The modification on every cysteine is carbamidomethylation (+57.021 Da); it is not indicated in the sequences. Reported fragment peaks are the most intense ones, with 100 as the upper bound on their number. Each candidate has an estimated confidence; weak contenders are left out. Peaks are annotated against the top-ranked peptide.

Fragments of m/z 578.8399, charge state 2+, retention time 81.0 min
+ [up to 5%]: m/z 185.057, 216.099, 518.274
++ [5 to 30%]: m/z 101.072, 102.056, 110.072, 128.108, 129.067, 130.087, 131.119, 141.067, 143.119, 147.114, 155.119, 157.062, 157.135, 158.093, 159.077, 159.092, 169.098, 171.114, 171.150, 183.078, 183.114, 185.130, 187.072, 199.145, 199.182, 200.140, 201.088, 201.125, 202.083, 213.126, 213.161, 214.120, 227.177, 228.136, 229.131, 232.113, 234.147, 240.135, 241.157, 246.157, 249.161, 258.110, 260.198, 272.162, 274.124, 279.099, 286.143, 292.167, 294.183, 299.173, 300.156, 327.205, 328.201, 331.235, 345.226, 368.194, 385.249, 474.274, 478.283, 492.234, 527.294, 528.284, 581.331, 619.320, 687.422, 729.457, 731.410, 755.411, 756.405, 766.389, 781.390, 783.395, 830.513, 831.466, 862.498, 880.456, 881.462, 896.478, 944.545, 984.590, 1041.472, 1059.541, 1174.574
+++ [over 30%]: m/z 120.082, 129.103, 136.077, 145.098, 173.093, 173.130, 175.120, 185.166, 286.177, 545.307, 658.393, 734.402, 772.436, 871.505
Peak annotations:
175.12  y1 +R
246.16  y2 +A
345.23  y3 +V
474.27  y4 +E
545.31  y5 +A
658.39  y6 +L
772.44  y7 +N
871.51  y8 +V
984.59  y9 +I
173.09  b2 +TA
286.18  b3 +I
385.25  b4 +V
158.09  y1-17
229.13  y2-17
328.20  y3-17
527.29  y5-18
528.28  y5-17
755.41  y7-17
145.10  a2
299.17  int NLA
300.16  int AEV
327.21  int IVN
102.06  imm(E)
Plausible peptides:
  TAIVNLAEVAR (confident)
Modifications: none
Chemical formula: C50H89N15O16
Precursor error: +3.5 ppm
Explained intensity: 37%
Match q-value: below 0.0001
From protein: Translation initiation factor eIF5 (TIF5, A0A1D8PNF5)
Protein positions: 35-45
Taxon: Candida albicans
Observed mass: 1155.665 Da
Probably co-isolated: TVGEAVDYIYKEESK, 3+, precursor 577.62. Ions: y1 147.11, b2 201.13, y2 234.15, y4 492.23, y6 783.40, y7 896.48, y8 1059.54, y9 1174.57

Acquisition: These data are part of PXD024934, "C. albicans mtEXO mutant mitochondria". The analysed material came from Candida albicans. Recorded for this sample: material: isolated mitochondria; extract: FASP trypsin digest. Digestion of the proteins employed trypsin. MS/MS on LTQ Orbitrap Elite, fragmentation by HCD.